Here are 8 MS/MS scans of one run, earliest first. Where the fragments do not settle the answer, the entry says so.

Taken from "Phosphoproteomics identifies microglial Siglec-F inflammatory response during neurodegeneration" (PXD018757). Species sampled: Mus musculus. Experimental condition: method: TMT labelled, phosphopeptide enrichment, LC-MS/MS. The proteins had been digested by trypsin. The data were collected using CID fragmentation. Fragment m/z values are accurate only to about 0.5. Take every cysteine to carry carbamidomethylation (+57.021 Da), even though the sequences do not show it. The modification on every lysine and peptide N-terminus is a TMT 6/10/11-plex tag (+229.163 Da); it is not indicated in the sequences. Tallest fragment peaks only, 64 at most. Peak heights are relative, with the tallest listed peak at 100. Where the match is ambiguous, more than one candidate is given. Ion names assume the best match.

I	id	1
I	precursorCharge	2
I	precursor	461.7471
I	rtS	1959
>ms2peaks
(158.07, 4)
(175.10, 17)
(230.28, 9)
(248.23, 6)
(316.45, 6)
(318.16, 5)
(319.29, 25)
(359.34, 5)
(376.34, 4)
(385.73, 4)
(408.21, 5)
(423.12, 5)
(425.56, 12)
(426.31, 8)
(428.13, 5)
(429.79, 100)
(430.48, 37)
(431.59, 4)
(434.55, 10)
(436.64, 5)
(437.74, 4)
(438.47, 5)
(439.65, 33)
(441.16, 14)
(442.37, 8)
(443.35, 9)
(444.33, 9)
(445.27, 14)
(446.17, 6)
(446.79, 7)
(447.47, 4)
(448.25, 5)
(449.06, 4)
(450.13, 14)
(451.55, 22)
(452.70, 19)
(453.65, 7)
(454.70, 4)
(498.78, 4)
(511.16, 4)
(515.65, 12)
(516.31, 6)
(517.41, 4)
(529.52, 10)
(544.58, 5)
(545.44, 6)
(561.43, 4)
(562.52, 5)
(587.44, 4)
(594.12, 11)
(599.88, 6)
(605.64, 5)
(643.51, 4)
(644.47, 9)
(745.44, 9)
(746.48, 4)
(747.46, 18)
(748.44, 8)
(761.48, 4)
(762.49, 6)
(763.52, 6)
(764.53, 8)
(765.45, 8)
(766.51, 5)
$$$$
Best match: no peptide assigned

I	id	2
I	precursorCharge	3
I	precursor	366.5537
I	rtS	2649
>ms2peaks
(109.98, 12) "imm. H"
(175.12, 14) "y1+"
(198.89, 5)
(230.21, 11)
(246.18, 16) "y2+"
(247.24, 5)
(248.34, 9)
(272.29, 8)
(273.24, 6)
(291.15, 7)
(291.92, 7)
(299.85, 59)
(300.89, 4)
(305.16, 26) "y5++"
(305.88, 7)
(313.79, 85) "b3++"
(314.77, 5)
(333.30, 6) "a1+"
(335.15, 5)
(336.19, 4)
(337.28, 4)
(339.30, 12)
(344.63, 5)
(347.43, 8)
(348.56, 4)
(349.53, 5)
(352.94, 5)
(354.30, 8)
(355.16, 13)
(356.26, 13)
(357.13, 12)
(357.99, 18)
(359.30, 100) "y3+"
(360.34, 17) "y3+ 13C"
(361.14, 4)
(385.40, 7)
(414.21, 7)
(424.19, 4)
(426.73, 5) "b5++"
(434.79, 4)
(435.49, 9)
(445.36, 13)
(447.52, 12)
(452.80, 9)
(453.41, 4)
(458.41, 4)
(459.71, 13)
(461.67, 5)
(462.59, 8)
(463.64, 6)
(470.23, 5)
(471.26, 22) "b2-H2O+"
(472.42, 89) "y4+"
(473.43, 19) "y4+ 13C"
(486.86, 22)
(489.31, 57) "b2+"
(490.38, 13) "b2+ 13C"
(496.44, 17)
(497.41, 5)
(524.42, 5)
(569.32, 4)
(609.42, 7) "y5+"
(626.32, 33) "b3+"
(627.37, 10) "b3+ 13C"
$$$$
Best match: MQHLIAR (90%)
Calculated mass: 1096.6378 Da | Organism: Mus musculus

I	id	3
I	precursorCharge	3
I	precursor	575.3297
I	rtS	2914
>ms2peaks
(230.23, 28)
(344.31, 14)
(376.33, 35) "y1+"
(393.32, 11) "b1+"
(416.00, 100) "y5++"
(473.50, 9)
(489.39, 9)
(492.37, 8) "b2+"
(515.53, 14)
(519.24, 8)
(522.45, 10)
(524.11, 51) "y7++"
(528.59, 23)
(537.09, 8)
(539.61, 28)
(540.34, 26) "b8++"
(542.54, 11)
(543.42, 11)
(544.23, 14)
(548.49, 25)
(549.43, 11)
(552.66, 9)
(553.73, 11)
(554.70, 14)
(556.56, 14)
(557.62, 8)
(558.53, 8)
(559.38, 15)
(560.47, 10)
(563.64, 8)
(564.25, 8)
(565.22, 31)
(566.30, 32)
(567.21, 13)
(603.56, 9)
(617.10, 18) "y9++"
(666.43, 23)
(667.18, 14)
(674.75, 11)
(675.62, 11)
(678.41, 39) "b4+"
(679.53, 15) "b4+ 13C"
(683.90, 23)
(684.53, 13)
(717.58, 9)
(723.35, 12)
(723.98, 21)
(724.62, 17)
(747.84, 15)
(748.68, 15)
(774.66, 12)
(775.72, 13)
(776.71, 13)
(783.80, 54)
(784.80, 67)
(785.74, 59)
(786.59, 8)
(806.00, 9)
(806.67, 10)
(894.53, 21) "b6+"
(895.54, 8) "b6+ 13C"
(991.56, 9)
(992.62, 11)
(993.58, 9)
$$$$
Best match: YVGESEANIRK (50%) or something unlisted (50%)

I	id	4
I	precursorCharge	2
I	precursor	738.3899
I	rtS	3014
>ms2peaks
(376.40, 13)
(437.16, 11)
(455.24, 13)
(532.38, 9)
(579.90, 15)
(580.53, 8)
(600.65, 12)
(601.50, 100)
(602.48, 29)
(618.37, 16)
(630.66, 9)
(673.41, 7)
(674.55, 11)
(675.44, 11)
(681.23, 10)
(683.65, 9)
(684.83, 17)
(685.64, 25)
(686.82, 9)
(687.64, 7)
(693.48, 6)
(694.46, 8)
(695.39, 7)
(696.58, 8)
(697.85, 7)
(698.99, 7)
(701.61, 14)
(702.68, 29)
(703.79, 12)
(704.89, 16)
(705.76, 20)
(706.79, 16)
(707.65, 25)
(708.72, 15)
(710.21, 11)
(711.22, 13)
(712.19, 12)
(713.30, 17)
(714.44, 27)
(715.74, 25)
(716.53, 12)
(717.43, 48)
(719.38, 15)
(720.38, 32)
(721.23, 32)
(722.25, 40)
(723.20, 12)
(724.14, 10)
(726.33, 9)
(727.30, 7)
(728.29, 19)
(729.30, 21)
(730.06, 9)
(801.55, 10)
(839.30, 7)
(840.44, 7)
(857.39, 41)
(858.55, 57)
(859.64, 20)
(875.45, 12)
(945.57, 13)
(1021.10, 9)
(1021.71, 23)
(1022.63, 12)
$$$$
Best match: no reliable match

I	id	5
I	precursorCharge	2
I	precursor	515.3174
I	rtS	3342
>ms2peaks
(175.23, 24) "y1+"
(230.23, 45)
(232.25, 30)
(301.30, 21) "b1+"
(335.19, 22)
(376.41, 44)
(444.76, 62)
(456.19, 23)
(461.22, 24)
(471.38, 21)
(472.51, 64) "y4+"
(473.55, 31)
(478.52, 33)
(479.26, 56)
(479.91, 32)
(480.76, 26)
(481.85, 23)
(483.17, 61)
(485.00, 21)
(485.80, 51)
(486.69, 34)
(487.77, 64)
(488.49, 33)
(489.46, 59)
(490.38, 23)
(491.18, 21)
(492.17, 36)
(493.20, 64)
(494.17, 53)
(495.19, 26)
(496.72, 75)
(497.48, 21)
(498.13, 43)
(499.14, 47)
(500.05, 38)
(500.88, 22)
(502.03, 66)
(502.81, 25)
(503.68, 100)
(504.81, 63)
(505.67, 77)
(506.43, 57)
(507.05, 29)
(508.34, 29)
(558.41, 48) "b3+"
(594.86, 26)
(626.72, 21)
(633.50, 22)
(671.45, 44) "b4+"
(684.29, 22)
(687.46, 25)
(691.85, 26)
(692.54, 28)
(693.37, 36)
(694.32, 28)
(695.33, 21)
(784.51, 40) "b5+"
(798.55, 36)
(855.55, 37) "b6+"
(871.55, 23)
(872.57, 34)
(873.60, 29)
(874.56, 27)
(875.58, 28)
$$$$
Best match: AQEILAR (60%) or something unlisted (40%)

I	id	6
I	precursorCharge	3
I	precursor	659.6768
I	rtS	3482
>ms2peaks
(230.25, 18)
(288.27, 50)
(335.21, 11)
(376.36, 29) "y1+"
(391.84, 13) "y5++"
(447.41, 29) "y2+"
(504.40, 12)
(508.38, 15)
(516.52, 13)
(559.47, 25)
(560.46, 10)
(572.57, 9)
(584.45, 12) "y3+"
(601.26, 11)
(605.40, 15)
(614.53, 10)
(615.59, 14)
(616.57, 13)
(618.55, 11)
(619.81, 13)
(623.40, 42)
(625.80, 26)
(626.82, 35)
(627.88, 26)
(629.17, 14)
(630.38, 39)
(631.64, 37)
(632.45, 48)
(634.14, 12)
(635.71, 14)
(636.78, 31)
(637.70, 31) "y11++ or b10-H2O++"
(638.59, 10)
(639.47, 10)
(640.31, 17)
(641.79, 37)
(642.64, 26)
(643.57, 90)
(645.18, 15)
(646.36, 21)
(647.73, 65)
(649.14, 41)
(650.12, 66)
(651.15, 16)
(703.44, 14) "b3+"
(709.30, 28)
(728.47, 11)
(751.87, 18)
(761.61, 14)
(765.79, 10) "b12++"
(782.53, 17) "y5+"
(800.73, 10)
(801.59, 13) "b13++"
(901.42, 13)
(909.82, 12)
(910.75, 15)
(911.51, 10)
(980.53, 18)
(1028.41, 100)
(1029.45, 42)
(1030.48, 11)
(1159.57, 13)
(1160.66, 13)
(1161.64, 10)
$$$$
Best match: FYYSSGSSSPTHAK (60%) or something unlisted (40%)

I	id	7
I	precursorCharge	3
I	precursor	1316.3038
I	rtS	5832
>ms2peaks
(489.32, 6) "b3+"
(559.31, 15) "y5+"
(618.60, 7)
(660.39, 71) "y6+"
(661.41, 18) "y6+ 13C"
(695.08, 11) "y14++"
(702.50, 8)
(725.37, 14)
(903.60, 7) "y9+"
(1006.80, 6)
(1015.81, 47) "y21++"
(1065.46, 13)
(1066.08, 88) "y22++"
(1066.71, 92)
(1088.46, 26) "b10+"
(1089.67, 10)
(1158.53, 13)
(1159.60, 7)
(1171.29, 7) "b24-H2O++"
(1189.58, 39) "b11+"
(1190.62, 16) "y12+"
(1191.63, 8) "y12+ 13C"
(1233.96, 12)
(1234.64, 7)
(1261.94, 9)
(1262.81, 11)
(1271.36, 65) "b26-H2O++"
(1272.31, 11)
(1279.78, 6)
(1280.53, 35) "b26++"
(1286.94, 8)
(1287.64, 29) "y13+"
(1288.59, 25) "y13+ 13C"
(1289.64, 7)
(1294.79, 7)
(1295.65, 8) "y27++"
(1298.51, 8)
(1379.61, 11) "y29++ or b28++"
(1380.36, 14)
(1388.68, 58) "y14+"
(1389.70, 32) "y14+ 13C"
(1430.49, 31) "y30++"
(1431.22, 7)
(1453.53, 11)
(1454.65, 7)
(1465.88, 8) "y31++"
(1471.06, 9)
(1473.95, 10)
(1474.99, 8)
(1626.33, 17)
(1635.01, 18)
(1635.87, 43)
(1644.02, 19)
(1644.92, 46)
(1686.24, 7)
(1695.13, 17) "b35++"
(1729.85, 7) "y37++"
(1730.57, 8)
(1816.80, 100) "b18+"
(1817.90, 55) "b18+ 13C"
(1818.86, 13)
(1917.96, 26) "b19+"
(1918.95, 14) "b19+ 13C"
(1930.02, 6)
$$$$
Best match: SATPATDGSATPATDGSVTPATDGSITPATDGSVTPATDR (90%)
Calculated mass: 3945.8766 Da | Organism: Mus musculus

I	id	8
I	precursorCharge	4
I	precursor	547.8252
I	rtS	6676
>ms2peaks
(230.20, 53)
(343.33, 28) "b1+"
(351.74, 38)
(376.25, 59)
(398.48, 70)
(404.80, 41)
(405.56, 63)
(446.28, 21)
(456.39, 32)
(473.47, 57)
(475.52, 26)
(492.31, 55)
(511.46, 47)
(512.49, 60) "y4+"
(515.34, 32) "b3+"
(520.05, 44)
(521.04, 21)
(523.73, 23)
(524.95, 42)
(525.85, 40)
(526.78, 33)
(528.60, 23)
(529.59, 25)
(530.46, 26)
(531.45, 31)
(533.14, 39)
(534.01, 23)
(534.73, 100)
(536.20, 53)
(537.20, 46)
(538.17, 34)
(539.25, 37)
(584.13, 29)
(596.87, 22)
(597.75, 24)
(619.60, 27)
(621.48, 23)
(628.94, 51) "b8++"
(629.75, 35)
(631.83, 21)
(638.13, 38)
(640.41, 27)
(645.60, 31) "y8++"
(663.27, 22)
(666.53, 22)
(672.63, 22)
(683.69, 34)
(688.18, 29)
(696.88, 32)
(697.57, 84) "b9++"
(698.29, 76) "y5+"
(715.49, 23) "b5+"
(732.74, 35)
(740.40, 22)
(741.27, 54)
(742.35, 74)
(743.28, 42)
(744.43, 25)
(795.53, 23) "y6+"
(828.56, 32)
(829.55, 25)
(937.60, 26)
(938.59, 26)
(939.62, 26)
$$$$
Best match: ITAAEALKHPWISHR (85%) or something unlisted (15%)
Calculated mass: 2187.2682 Da | Organism: Mus musculus